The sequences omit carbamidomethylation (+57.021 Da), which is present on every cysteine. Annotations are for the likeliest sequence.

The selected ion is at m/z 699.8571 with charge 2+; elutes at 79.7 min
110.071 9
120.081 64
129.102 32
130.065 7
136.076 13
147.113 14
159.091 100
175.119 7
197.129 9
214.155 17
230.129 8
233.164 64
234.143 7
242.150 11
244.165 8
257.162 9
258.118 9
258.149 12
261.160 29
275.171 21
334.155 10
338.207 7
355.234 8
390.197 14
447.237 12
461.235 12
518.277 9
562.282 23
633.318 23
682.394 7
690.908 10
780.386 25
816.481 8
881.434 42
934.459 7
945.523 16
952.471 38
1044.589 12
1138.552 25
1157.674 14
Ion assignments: y_1 = 147.113 | y_2 = 275.171 | y_3 = 390.197 | y_4 = 461.235 | y_5 = 562.282 | y_6 = 633.318 | y_7 = 780.386 | y_8 = 881.434 | y_9 = 952.471 | y_10 = 1138.552 | b_2 = 261.160 | b_3 = 447.237 | b_4 = 518.277 | y_1-H2O = 129.102 | y_2-H2O = 257.162 | y_9-H2O = 934.459 | a_2 = 233.164 | int(FW) = 334.155 | imm(F) = 120.081 | imm(W) = 159.091
Candidates:
* LFWATFATADQK [0.99]
Modified residues: none
Explained intensity: 74%
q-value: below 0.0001
Organism: Nasonia vitripennis
Order not fixed by the main ion series: L1-F2
Further peaks fit a co-eluting peptide: QLLVEVQLLESK/2 at m/z 699.91, with y_2 = 234.143 | b_2 = 242.150 | b_3 = 355.234 | y_7 = 816.481 | y_8 = 945.523 | y_9 = 1044.589 | y_10 = 1157.674

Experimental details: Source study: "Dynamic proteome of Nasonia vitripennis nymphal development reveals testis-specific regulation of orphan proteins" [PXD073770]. The sample is from Nasonia vitripennis. Peptides were produced with trypsin as the protease. Acquisition was done on Q Exactive HF.